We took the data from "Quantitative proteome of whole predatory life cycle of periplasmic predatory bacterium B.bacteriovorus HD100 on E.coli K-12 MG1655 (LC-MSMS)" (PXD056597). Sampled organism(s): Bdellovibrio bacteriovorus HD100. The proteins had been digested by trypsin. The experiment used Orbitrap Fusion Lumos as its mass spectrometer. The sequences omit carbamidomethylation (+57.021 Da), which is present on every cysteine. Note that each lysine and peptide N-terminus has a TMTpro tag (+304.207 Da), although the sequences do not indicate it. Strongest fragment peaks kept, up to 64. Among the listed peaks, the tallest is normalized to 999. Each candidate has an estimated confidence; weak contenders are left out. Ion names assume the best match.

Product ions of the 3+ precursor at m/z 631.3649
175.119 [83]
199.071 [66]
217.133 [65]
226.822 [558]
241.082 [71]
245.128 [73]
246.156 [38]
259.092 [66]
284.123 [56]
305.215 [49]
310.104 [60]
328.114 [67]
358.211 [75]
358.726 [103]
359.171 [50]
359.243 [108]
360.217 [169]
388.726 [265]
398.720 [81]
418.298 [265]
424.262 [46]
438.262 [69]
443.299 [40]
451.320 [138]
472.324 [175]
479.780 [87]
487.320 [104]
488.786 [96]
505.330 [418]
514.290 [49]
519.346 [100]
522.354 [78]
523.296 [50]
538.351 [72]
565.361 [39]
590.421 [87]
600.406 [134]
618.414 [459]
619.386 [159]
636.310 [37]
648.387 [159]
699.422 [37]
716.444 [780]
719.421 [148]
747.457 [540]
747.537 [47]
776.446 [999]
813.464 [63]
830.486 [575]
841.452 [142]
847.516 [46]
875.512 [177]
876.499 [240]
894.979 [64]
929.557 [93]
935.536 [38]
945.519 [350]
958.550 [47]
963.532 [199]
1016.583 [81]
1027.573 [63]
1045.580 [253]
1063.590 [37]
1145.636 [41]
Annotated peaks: 175.119 (y1), 246.156 (y2), 359.243 (y3), 472.324 (y4), 619.386 (y5), 716.444 (y6), 358.726 (y6^2), 830.486 (y7), 929.557 (y8), 1016.583 (y9), 1145.636 (y10), 418.298 (b1), 505.330 (b2), 618.414 (b3), 747.457 (b4), 876.499 (b5), 963.532 (b6), 699.422 (y6-NH3), 813.464 (y7-NH3), 487.320 (b2-H2O), 600.406 (b3-H2O), 945.519 (b6-H2O), 590.421 (a3), 935.536 (a6), 217.133 (PF-CO internal), 241.082 (EE-H2O internal), 245.128 (PF internal), 259.092 (EE internal), 358.211 (PFL internal), 359.171 (NPF internal), 305.215 (tag ion)
Sequence: LSIEESVNPFLLAR - secure
Modifications: only the fixed ones
Elemental formula: C80[13C]7H143N19[15N]2O25
Mass error: -0.6 ppm
Share of listed intensity explained: 56%
Protein match: Hydroxyacylglutathione hydrolase (gloB, Q6ML19)
Residues: 223-236
Precursor neutral mass: 1891.073 Da
Residues the ladder does not order: none